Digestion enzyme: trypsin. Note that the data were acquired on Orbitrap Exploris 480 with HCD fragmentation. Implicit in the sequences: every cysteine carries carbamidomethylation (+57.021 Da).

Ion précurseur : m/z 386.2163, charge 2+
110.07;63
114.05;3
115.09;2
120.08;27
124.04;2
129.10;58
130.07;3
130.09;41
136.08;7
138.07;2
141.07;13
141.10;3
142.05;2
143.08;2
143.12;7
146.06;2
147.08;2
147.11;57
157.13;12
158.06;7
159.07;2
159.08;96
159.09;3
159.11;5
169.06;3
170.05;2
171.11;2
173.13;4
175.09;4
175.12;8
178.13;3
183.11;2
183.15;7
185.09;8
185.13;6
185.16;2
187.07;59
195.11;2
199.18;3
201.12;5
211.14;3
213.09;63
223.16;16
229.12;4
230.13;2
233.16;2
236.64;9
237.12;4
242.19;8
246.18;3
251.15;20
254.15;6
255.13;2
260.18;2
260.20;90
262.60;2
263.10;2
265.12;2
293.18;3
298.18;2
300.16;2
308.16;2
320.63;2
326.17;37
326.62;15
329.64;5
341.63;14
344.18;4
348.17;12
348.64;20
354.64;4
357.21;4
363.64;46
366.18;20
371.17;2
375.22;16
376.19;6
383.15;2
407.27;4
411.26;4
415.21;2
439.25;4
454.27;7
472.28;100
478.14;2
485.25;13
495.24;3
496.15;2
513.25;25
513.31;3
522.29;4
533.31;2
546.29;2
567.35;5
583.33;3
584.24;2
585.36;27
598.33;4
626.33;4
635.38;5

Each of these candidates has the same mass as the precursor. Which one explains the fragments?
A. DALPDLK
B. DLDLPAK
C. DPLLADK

(A)

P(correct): 0.98
Fragment assignments:
129.10  y1-H2O
130.09  y1-NH3
147.11  y1
157.13  internal AL-CO
159.08  a2
169.06  b2-H2O
183.15  internal LP-CO
185.09  internal PD-CO
185.13  internal AL
187.07  b2
201.12  internal DL-CO
211.14  internal LP
213.09  internal PD
229.12  internal DL
236.64  y4^2+
242.19  y2-H2O
260.20  y2
293.18  y5^2+
300.16  b3
326.17  internal LPD
357.21  y3-H2O
375.22  y3
439.25  internal LPDL
454.27  y4-H2O
472.28  y4
567.35  y5-H2O
585.36  y5